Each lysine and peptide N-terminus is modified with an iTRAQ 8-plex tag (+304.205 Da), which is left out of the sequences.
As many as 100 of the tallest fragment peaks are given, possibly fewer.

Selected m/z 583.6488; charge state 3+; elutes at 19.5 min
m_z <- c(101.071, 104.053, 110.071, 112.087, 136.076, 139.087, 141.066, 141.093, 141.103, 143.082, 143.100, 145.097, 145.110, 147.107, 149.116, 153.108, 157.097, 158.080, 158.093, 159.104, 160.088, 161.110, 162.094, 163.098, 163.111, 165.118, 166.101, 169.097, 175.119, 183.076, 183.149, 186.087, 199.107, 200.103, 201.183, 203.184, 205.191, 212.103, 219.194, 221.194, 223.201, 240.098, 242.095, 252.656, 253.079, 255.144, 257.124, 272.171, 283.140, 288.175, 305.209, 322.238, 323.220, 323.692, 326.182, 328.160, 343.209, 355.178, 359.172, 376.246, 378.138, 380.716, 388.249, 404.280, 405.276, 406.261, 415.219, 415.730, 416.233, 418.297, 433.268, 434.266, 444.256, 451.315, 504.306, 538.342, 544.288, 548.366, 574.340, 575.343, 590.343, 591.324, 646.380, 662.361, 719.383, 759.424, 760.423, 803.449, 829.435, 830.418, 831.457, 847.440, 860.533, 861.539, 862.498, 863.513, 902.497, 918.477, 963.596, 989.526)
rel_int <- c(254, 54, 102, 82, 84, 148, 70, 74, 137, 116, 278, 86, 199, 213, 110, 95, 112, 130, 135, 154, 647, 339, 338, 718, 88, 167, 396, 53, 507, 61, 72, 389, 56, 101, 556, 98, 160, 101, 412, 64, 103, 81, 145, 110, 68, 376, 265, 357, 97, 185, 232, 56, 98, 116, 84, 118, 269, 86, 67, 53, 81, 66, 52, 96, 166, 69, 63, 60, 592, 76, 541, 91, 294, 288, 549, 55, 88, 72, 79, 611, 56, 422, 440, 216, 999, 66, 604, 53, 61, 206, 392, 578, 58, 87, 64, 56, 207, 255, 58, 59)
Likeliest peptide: QAAANAAQGAFTAPR
ID confidence: 99%
PTMs: only the fixed ones; Formula: C68[13C]7H121N24[15N]O23; Calculated monoisotopic mass: 1747.9272 Da; Explained intensity: 50%; Protein: Secretory carrier-associated membrane protein (A0A3Q1H4D8); Position in protein: 324-338; Organism: Acanthochromis polyacanthus; Measured neutral mass: 1747.925 Da; Residues whose order the peaks leave open: none
Interpreted peaks: 175.119: y1 | 272.171: y2 | 343.209: y3 | 444.256: y4 | 591.324: y5 | 662.361: y6 | 719.383: y7 | 847.440: y8 | 918.477: y9 | 433.268: b1 | 504.306: b2 | 575.343: b3 | 646.380: b4 | 760.423: b5 | 831.457: b6 | 902.497: b7 | 158.093: y1-NH3 | 255.144: y2-NH3 | 326.182: y3-NH3 | 829.435: y8-H2O | 830.418: y8-NH3 | 415.219: y8-H2O^2 | 405.276: a1 | 141.103: AP-CO internal | 143.082: AA internal | 169.097: AP internal | 186.087: AN internal | 200.103: AQ internal | 257.124: AAN internal | 328.160: AAAN internal | 101.071: Imm-Q | 112.087: Imm-R-NH3

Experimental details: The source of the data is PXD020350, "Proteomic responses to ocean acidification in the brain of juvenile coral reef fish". Organism(s): Acanthochromis polyacanthus. The peptides come from proteins digested with trypsin. Instrument used: Q Exactive HF.